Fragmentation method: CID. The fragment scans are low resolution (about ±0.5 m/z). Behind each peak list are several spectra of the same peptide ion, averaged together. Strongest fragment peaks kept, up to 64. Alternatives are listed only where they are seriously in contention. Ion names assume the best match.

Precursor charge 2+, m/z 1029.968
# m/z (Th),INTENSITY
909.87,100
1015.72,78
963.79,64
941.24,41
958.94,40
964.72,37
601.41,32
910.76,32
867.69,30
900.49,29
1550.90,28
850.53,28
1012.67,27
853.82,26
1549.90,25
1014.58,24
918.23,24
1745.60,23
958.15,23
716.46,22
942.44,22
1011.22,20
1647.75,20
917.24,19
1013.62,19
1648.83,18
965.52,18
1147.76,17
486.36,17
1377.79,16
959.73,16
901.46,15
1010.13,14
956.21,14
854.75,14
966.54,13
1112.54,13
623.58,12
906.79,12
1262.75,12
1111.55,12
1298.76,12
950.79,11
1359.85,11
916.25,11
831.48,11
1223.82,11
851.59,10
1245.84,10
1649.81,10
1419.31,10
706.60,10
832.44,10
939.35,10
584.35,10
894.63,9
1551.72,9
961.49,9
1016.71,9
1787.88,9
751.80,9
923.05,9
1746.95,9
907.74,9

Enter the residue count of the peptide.
The peptide has 16 residues.

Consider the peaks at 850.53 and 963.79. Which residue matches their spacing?
The gap amounts to 113.26; the matching residue is leucine or isoleucine (L/I) at residue mass 113.08.

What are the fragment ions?
y4-H3PO4 486.36
y4 584.35
y5-H3PO4 601.41
b5 or b10++ 623.58
y6-H3PO4 716.46
y7-H3PO4 831.48
b7 850.53
b7 M+1 851.59
b8 963.79
b8 M+1 964.72
y9-H3PO4 1111.55
b9-H2O 1112.54
b10-H3PO4 1147.76
b11-H3PO4 1262.75
b12-H3PO4 1377.79
y14-H3PO4 1647.75
y14 1745.60

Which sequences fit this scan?
1. [+28.0313]-EK[+28.0313]PLVQVLS[+79.9663]DDDS[+79.9663]EVK[+42.0106], 99%

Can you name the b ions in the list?
b7 and b8.

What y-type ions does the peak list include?
y4 and y14.

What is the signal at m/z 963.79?
The signal at m/z 963.79 corresponds to b8, namely the first 8 residues (EKPLVQVL), charge 1+.